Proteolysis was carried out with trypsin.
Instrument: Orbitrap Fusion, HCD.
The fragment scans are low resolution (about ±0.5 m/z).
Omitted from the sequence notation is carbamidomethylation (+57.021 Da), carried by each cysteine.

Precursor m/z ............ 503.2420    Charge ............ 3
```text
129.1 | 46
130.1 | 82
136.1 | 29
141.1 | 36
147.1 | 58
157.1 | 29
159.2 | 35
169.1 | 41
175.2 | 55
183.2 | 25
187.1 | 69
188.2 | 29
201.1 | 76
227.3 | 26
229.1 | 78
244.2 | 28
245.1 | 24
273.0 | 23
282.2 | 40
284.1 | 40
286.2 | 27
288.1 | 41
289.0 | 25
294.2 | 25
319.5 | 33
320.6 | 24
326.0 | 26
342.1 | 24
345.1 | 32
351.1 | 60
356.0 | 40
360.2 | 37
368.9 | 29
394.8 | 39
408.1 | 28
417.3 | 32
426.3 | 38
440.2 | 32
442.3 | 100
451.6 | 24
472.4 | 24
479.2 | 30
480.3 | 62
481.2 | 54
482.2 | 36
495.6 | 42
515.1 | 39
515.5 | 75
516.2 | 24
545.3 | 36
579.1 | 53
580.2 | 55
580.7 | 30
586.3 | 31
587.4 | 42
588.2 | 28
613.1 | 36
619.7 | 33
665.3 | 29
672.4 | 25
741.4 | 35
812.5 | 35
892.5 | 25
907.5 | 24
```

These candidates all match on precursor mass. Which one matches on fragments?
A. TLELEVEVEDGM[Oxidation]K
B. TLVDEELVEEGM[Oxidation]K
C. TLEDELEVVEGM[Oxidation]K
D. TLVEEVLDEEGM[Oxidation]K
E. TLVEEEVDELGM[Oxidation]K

Candidate C: TLEDELEVVEGM[Oxidation]K. Matched b and y ions by option: 4 for A, 4 for B, 6 for C, 4 for D and 3 for E.

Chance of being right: 99%
Explained peaks:
y1	147.1
y2	294.2
y3	351.1
y4	480.3
b5	588.2
b9^2	515.1
y1-18	129.1
b6-18^2	342.1
b12-18^2	672.4
a2	187.1
y5 or b10^2	579.1